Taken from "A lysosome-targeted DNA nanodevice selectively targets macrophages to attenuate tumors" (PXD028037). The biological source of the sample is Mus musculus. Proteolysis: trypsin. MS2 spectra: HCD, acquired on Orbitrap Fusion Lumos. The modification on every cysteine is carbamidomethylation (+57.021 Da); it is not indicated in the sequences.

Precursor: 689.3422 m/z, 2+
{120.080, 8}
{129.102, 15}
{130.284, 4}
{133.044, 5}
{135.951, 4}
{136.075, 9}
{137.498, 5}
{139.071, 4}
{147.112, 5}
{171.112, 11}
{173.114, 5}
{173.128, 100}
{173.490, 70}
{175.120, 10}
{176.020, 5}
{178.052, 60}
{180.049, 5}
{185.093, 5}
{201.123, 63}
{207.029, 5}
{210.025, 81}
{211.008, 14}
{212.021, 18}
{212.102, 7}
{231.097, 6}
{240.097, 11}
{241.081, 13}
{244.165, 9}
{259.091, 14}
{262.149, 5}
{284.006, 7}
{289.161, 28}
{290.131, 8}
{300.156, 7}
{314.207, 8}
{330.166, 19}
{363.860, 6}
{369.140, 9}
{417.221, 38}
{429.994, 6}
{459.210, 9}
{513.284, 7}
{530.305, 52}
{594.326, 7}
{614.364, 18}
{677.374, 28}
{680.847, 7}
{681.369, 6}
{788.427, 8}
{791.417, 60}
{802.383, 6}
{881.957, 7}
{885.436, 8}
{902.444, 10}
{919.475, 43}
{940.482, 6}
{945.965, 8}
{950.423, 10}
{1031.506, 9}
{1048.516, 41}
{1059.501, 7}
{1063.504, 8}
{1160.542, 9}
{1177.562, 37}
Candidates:
1) SLEEQNFLQNR [99%]
Mods: none
Mass error: +1.0 ppm
Backbone bonds with an ion: 9 of 10
Measured neutral mass: 1376.670 Da
Order not shown by the fragments: S1-L2
Ions assigned:
{120.080, 8} (imm F)
{129.102, 15} (none)
{130.284, 4} (none)
{133.044, 5} (none)
{135.951, 4} (none)
{136.075, 9} (none)
{137.498, 5} (none)
{139.071, 4} (none)
{147.112, 5} (none)
{171.112, 11} (none)
{173.114, 5} (none)
{173.128, 100} (a2)
{173.490, 70} (none)
{175.120, 10} (y1)
{176.020, 5} (none)
{178.052, 60} (none)
{180.049, 5} (none)
{185.093, 5} (none)
{201.123, 63} (b2)
{207.029, 5} (none)
{210.025, 81} (none)
{211.008, 14} (none)
{212.021, 18} (none)
{212.102, 7} (none)
{231.097, 6} (int. EE-CO)
{240.097, 11} (none)
{241.081, 13} (int. EE-H2O)
{244.165, 9} (none)
{259.091, 14} (int. EE)
{262.149, 5} (none)
{284.006, 7} (none)
{289.161, 28} (y2)
{290.131, 8} (none)
{300.156, 7} (none)
{314.207, 8} (none)
{330.166, 19} (b3)
{363.860, 6} (none)
{369.140, 9} (none)
{417.221, 38} (y3)
{429.994, 6} (none)
{459.210, 9} (b4)
{513.284, 7} (y4-NH3)
{530.305, 52} (y4)
{594.326, 7} (none)
{614.364, 18} (none)
{677.374, 28} (y5)
{680.847, 7} (none)
{681.369, 6} (none)
{788.427, 8} (none)
{791.417, 60} (y6)
{802.383, 6} (none)
{881.957, 7} (none)
{885.436, 8} (none)
{902.444, 10} (y7-NH3)
{919.475, 43} (y7)
{940.482, 6} (none)
{945.965, 8} (none)
{950.423, 10} (none)
{1031.506, 9} (none)
{1048.516, 41} (y8)
{1059.501, 7} (none)
{1063.504, 8} (none)
{1160.542, 9} (y9-NH3)
{1177.562, 37} (y9)